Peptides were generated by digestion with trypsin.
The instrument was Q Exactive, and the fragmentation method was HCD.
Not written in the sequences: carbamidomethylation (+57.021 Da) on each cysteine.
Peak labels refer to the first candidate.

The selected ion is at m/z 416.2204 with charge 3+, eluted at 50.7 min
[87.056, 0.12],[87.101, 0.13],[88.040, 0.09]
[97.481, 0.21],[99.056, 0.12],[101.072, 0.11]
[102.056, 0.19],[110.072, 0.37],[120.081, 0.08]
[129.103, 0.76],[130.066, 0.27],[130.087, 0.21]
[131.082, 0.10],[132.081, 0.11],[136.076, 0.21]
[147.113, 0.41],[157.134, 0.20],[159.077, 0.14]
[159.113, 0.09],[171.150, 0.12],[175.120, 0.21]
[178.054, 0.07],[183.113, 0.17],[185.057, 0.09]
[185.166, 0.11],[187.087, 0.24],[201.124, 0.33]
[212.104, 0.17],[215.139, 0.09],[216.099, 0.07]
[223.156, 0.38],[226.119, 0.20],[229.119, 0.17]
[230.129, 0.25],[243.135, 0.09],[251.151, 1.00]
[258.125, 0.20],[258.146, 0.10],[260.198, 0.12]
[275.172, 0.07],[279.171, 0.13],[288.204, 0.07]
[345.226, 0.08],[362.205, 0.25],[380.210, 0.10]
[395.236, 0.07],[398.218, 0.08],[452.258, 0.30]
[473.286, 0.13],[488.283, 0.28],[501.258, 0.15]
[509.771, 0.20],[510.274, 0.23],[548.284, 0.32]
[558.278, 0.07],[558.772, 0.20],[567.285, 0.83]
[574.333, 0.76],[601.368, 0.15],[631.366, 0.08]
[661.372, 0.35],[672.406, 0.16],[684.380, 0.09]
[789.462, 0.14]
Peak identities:
y1 147.113
y2 275.172
y3 362.205
y4 548.284
y5 661.372
y6 789.462
y6(2+) 395.236
y7(2+) 452.258
y8(2+) 509.771
y9(2+) 567.285
b2 229.119
y1-18 129.103
y1-17 130.087
y2-17 258.146
y8-17(2+) 501.258
y9-18(2+) 558.278
y9-17(2+) 558.772
a2 201.124
imm. N 87.056
imm. D 88.040
imm. Q 101.072
y8(2+)+i 510.274
Likeliest peptide: LDDNKLWSQK
Confidence: 0.99
Other candidates: none in contention
Modifications: none
Monoisotopic mass: 1245.6354 Da
Explained intensity: 41%
Bond coverage: 9 of 9
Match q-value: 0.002
Precursor neutral mass: 1245.639 Da